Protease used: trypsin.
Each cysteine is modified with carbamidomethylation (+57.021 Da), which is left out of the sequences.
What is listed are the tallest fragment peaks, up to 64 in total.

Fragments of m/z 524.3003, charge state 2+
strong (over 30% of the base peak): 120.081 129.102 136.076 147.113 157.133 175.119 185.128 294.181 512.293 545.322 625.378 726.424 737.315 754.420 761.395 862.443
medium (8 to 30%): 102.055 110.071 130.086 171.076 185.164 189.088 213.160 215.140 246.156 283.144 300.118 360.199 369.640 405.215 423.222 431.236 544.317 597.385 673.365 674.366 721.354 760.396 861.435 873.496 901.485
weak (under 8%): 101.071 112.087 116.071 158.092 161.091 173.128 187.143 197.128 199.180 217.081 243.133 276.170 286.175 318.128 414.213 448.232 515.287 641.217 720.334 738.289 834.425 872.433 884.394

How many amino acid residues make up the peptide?
The peptide is 9 residues long.

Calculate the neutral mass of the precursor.
It is 1046.586 Da, since (m/z − 1.00728) × 2 gives that value.

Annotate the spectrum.
102.06 immonium E | 112.09 immonium R-NH3 | 120.08 immonium F | 129.10 y1-H2O | 130.09 y1-NH3 | 147.11 y1 | 276.17 y2-H2O | 294.18 y2 | 405.22 y3-H2O | 423.22 y3 | 512.29 b5 | 597.39 a6 | 625.38 b6 | 726.42 a7 | 754.42 b7 | 873.50 a8 | 901.49 b8

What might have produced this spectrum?
RAAVNIEFK
P(correct): 0.99

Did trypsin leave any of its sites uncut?
1 left uncut: after R1.

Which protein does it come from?
ATP-binding cassette sub-family G member 1 (Abcg1, Q64343), residues 72 to 80.

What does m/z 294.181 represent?
Peak at m/z 294.181, assigned y2: the last 2 residues (FK), charge 1+.